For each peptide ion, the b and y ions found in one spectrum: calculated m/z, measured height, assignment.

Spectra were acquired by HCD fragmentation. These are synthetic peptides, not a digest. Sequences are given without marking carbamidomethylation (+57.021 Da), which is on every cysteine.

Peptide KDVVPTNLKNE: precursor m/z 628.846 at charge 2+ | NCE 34
148.060 115 y1
244.129 999 b2
262.103 500 y2
343.198 941 b3
390.198 519 y3
408.217 77 y7 2+
442.266 941 b4
503.282 115 y4
617.325 77 y5
640.366 38 b6
718.373 58 y6
754.409 96 b7
815.426 787 y7
867.493 154 b8
914.494 115 y8
995.588 77 b9
1013.563 38 y9
1128.589 38 y10

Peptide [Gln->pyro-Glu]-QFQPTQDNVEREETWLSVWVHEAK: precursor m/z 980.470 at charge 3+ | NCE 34
147.113 200 y1
218.150 150 y2
259.108 370 b2
347.193 180 y3
387.166 789 b3
484.251 999 y4
583.320 310 y5
769.399 549 y6
868.468 210 y7
885.452 70 y14 2+
955.500 599 y8
1041.464 50 b9
1056.529 140 y17 2+
1068.584 320 y9
1114.043 170 y18 2+
1178.072 90 y19 2+
1179.045 90 b19 2+
1228.596 140 y20 2+
1254.663 110 y10
1277.122 360 y21 2+
1584.693 100 b13
1685.740 100 b14

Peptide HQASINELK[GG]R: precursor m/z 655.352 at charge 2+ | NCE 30
175.119 90 y1
266.125 460 b2
337.162 90 b3
417.257 30 y2
424.194 50 b4
530.341 70 y3
586.823 60 y9 2+
651.321 30 b6
659.383 40 y4
773.426 180 y5
886.510 70 y6
973.543 310 y7
1044.580 999 y8
1172.638 280 y9

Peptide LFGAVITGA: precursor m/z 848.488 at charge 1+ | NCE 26
248.124 110 y3
261.160 50 b2
318.181 110 b3
361.208 140 y4
389.218 509 b4
488.287 999 b5
588.335 30 y7
601.371 360 b6
702.419 160 b7
759.440 70 b8

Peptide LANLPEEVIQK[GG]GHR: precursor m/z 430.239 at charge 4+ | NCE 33
175.119 529 y1
185.128 300 b2
299.171 999 b3
306.172 40 y4 2+
312.178 140 y2
317.854 20 y7 3+
369.199 659 y3
370.202 260 y5 2+
412.255 300 b4
426.744 460 y6 2+
436.234 100 y10 3+
476.278 220 y7 2+
509.308 130 b5
540.799 150 y8 2+
605.320 90 y9 2+
611.337 629 y4
638.351 40 b6
653.847 220 y10 2+
739.396 619 y5
767.393 40 b7
852.480 310 y6
951.548 80 y7
1080.591 60 y8

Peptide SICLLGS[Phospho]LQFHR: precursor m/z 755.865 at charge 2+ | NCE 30
175.119 260 y1
201.123 180 b2
312.178 240 y2
361.154 999 b3
459.246 270 y3
474.238 480 b4
575.792 70 y9 2+
587.305 310 y4
655.807 320 y10 2+
700.389 110 y5
867.387 160 y6
924.426 390 b8
1037.493 390 y8
1150.577 130 y9
1310.608 100 y10

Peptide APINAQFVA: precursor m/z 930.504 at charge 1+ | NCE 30
169.097 330 b2
282.181 280 b3
396.224 999 b4
467.261 689 b5
595.320 709 b6
742.388 480 b7
841.457 210 b8
859.467 100 y8

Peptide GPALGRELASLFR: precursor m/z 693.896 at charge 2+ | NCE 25
175.119 999 y1
226.119 200 b3
322.187 100 y2
339.203 150 b4
435.271 80 y3
522.303 130 y4
533.306 90 b11 2+
552.325 190 b6
593.341 220 y5
681.368 220 b7
706.425 350 y6
794.452 130 b8
835.467 170 y7
865.489 160 b9
952.521 170 b10
1065.605 380 b11
1212.674 619 b12

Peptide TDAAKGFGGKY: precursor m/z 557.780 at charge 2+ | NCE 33
182.081 490 y1
217.082 999 b2
288.119 859 b3
310.176 260 y2
359.156 180 b4
424.219 250 y4
449.743 390 y9 2+
467.243 150 b10 2+
507.256 150 y10 2+
571.287 100 y5
628.309 799 y6
691.341 100 b7
756.404 500 y7
805.384 190 b9
827.441 340 y8
898.478 450 y9
1013.505 100 y10

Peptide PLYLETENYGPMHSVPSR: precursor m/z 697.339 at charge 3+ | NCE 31
175.119 139 y1
211.144 999 b2
341.685 51 y6 2+
359.204 506 y3
374.207 316 b3
407.205 25 y7 2+
455.732 89 y8 2+
458.272 89 y4
484.243 101 y9 2+
545.304 329 y5
565.774 25 y10 2+
622.796 38 y11 2+
682.363 253 y6
687.317 38 y12 2+
737.841 253 y13 2+
802.362 215 y14 2+
858.904 228 y15 2+
910.456 228 y8
940.436 367 y16 2+
967.478 405 y9
996.978 38 y17 2+
1130.541 114 y10
1244.584 126 y11
1373.627 38 y12

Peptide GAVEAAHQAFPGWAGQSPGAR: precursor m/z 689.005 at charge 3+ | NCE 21
175.119 20 y1
228.134 20 b3
372.193 40 y8 2+
400.230 120 y4
418.206 70 b9 2+
428.214 30 b5
465.233 90 y9 2+
487.262 140 y5
491.741 70 b10 2+
540.267 60 b11 2+
542.270 999 y11 2+
568.778 50 b12 2+
615.321 90 y6
615.804 80 y12 2+
636.310 10 b7
661.817 200 b13 2+
672.342 679 y7
697.336 320 b14 2+
725.847 40 b15 2+
743.379 340 y8
764.369 20 b8
783.882 10 y15 2+
789.876 20 b16 2+
819.400 10 y16 2+
833.392 70 b17 2+
835.406 170 b9
854.919 10 y17 2+
919.440 30 y18 2+
929.459 50 y9
982.474 649 b10
986.480 80 y10
1083.533 160 y11
1136.548 120 b12
1322.628 30 b13

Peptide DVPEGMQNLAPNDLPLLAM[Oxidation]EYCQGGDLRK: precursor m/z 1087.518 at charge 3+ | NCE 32
147.113 59 y1
215.103 95 b2
303.214 119 y2
312.155 71 b3
416.298 916 y3
467.232 48 y8 2+
498.219 95 b5
531.325 59 y4
548.764 131 y9 2+
588.346 83 y5
613.285 107 y10 2+
629.260 83 b6
645.368 369 y6
686.803 83 y11 2+
722.321 190 y12 2+
757.319 24 b7
773.426 214 y7
778.863 119 y13 2+
871.361 36 b8
883.932 511 y15 2+
933.457 523 y8
940.474 214 y16 2+
984.445 95 b9
997.987 36 y17 2+
1055.483 119 b10
1096.520 975 y9
1103.535 999 y19 2+
1139.054 500 y20 2+
1195.596 95 y21 2+
1225.563 404 y10
1252.617 155 y22 2+
1316.646 59 y23 2+
1372.598 143 y11
1382.167 24 y24 2+
1410.677 95 y25 2+
1443.635 309 y12
1475.199 24 y26 2+
1494.689 24 b14
1523.725 48 y27 2+
1556.720 95 y13
1557.720 59 b28 2+
1704.826 36 b16
1766.856 238 y15